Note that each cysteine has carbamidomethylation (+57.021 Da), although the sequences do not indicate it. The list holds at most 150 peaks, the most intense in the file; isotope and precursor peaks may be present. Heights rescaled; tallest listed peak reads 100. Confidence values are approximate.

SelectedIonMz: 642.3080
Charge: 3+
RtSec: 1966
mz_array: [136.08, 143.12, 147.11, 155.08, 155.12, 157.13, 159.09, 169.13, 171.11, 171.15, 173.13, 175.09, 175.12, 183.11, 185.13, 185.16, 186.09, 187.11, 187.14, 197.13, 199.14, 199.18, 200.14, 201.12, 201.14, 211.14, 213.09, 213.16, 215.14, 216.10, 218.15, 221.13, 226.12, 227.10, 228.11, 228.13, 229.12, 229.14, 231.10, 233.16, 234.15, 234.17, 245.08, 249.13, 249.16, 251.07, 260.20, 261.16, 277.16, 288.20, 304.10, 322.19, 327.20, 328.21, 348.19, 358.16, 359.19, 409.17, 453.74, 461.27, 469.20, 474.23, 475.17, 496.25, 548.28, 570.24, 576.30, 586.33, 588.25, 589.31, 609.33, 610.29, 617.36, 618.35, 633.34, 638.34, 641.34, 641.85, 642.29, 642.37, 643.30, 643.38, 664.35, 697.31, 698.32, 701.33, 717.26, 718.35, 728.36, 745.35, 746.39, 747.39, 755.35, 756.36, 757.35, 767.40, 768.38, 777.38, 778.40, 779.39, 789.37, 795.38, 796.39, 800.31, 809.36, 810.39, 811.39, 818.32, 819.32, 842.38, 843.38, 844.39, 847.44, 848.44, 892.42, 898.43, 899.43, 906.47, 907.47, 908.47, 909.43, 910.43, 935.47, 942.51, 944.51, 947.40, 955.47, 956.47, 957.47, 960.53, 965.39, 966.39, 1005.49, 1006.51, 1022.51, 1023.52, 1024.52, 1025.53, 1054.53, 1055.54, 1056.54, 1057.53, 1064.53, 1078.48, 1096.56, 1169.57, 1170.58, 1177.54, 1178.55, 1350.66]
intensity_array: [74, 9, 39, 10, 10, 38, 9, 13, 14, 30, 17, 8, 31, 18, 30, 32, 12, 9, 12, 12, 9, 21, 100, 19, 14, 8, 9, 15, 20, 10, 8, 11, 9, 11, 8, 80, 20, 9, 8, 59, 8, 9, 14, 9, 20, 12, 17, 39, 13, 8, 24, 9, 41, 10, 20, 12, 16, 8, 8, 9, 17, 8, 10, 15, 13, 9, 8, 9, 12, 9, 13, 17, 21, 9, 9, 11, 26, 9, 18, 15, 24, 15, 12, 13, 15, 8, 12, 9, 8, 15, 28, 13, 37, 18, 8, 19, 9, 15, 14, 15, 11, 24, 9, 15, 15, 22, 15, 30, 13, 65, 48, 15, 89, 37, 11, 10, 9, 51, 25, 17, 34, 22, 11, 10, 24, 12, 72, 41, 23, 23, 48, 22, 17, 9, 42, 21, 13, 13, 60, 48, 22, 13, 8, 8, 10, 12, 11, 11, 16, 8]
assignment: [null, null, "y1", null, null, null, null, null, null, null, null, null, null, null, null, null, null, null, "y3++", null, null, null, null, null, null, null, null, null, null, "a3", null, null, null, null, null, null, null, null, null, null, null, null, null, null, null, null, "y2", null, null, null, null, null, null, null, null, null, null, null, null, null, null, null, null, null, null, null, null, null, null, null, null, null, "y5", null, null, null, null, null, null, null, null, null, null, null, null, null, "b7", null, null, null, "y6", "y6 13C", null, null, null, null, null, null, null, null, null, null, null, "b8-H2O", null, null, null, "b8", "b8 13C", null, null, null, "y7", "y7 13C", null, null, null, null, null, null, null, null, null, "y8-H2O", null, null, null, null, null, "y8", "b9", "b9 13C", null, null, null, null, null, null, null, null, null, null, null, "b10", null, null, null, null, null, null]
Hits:
* AGDDDKDTFLTEDELIK (confidence 0.99)
Molecular formula: C82H129N19O34
Monoisotopic mass: 1923.8949 Da
Bonds covered: 9 of 16
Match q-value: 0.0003
Probably co-isolated: NIVLSGGSTMFR, charge 2, m/z 641.33; its peaks: 175.12 y1 | 228.13 b2 | 322.19 y2 | 327.20 b3 | 755.35 y7 | 842.38 y8 | 955.47 y9 | 1054.53 y10

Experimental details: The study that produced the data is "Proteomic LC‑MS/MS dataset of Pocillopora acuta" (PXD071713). Organism of origin: Pocillopora acuta. Recorded for this sample: material: whole larvae (pool of 10); time: planula larva. Proteins were proteolysed with trypsin. Mass spectrometer Q Exactive HF, fragmentation HCD.